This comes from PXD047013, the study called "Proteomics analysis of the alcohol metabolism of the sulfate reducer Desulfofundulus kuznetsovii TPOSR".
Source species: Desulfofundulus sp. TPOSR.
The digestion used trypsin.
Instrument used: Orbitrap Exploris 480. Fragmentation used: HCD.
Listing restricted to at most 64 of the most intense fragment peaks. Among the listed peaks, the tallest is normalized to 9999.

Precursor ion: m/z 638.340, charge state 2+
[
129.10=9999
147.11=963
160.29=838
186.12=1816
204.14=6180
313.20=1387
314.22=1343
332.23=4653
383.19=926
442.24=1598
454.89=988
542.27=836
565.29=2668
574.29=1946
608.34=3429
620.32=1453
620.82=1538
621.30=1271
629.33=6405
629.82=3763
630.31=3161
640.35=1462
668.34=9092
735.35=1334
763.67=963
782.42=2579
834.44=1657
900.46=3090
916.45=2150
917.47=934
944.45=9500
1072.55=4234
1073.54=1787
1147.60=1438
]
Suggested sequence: GVREPEP(+15.99)YKGK
Probability correct: 0.75
Competing matches: none in contention
Explained peaks:
[
129.10=9999 (a2)
147.11=963 (y1)
160.29=838 (unknown)
186.12=1816 (y2-H2O)
204.14=6180 (y2)
313.20=1387 (b3)
314.22=1343 (y3-H2O)
332.23=4653 (y3)
383.19=926 (unknown)
442.24=1598 (b4)
454.89=988 (unknown)
542.27=836 (unknown)
565.29=2668 (b10++)
574.29=1946 (unknown)
608.34=3429 (y5)
620.32=1453 (unknown)
620.82=1538 (unknown)
621.30=1271 (unknown)
629.33=6405 (parent-H2O++)
629.82=3763 (parent-NH3++)
630.31=3161 (unknown)
640.35=1462 (unknown)
668.34=9092 (b6)
735.35=1334 (unknown)
763.67=963 (unknown)
782.42=2579 (unknown)
834.44=1657 (y7)
900.46=3090 (unknown)
916.45=2150 (a8)
917.47=934 (unknown)
944.45=9500 (b8)
1072.55=4234 (b9)
1073.54=1787 (unknown)
1147.60=1438 (unknown)
]